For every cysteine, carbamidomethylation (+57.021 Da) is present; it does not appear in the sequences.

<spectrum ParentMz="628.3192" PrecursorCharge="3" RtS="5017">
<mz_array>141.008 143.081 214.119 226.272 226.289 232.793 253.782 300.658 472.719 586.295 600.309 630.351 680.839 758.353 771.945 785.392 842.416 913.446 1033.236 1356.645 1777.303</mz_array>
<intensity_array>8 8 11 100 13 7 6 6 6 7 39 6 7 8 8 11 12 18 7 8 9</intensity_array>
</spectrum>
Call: AAAMGALGDLVAGNAPAQER
ID confidence: probable, 90%
Close rivals: none
Formula: C78H131N25O27S; Explained intensity: 40%; Bond coverage: 8 of 19; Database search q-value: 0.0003; From protein: Uncharacterized protein (CHLRE_06g271950v5, A0A2K3DNG6); Residues: 403-422; Species: Chlamydomonas reinhardtii
Identified fragments:
- 600.31: y_5
- 913.45: y_9
- 842.42: y_8
- 214.12: b_3
- 785.39: y_7
- 143.08: b_2
- 758.35: b_9
- 586.30: b_7
- 300.66: y_5^2

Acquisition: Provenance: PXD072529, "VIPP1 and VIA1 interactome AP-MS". The study's record names Synechocystis sp. PCC 6803 and Chlamydomonas reinhardtii. Conditions of this sample: extract: co-immunoprecipitation eluate, in-gel trypsin digest. enzyme=trypsin. Method used for fragmentation: HCD.